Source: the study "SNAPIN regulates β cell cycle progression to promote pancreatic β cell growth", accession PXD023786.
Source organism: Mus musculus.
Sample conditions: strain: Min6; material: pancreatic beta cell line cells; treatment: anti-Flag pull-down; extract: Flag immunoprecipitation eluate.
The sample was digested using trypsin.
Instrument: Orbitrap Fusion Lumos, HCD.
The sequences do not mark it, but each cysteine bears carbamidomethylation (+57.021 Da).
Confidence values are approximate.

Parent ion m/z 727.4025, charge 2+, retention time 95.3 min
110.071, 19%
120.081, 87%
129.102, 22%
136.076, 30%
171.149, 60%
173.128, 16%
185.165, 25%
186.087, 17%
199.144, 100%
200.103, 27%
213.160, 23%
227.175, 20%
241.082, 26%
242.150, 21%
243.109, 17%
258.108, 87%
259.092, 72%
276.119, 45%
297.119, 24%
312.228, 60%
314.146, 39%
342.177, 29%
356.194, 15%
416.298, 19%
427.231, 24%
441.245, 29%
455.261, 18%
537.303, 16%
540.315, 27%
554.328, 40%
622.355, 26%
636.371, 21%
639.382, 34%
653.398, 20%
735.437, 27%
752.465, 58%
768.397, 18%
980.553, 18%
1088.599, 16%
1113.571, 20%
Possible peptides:
#1 VVLVNNILQNAQE - fairly confident
Elemental formula: C63H108N18O21
Precursor error: -2.2 ppm
Matched intensity: 66%
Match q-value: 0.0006
Protein: SNARE-associated protein Snapin (Snapin, Q9Z266)
Measured neutral mass: 1452.790 Da
Termini: one end was not made by the enzyme
Identified fragments:
276.119: y2 +QE
199.144: b2 +VV
312.228: b3 +L
639.382: b6 +VNN
752.465: b7 +I
258.108: y2-H2O
259.092: y2-NH3
622.355: b6-NH3
735.437: b7-NH3
171.149: a2
185.165: internal VL-CO
186.087: internal NA
200.103: internal AQ
213.160: internal VL
227.175: internal IL
242.150: internal LQ
243.109: internal QN
314.146: internal QNA
342.177: internal NNI
356.194: internal LQN
427.231: internal LQNA
441.245: internal LVNN
455.261: internal NNIL